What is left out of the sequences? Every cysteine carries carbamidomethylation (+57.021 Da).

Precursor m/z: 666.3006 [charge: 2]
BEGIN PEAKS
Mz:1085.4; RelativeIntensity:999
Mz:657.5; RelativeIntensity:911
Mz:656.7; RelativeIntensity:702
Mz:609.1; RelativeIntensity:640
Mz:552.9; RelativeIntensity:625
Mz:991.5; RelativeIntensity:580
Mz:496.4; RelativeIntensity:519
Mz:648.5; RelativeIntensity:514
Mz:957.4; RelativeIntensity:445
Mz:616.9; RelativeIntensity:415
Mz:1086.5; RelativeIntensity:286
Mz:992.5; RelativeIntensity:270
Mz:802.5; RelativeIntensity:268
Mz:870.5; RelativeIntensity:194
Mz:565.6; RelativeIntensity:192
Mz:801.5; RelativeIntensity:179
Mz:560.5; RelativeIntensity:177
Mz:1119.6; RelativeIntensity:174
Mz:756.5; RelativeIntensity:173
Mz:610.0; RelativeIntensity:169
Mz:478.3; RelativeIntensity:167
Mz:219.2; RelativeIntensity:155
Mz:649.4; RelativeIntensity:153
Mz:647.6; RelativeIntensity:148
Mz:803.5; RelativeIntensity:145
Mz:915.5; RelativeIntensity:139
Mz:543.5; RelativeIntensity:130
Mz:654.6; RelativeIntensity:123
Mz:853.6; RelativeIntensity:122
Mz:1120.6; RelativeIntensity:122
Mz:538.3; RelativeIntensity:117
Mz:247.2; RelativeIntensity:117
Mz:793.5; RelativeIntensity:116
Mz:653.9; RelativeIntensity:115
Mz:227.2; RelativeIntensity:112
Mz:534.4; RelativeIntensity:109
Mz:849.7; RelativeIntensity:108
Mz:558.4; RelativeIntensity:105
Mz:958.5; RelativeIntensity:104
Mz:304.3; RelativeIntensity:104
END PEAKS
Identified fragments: y10 = 1085.4, p-H2O²⁺ = 657.5, y8 = 957.4, y11²⁺ = 616.9, y10+i = 1086.5, y7 = 870.5, y6 = 756.5, a2 = 219.2, y10²⁺ = 543.5, y4 = 538.3, b2 = 247.2, y10-H2O²⁺ = 534.4, b6-H2O = 558.4, y8+i = 958.5, b3 = 304.3
Putative IDs: {"VFGASNSMDEFK": "99%"}
Modified residues: none; Matched intensity: 40%; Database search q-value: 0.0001; Neutral mass: 1330.587 Da; Stretches of unproven order: S7-M8, D9-K12

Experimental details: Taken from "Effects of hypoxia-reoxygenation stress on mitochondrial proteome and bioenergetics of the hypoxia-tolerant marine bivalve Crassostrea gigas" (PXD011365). The sample material stems from Magallana gigas. Conditions of this sample: material: gill mitochondria; extract: phosphoprotein-enriched mitochondrial proteins. The protease used was trypsin. Low-resolution MS/MS; allow 0.5 m/z on fragment masses.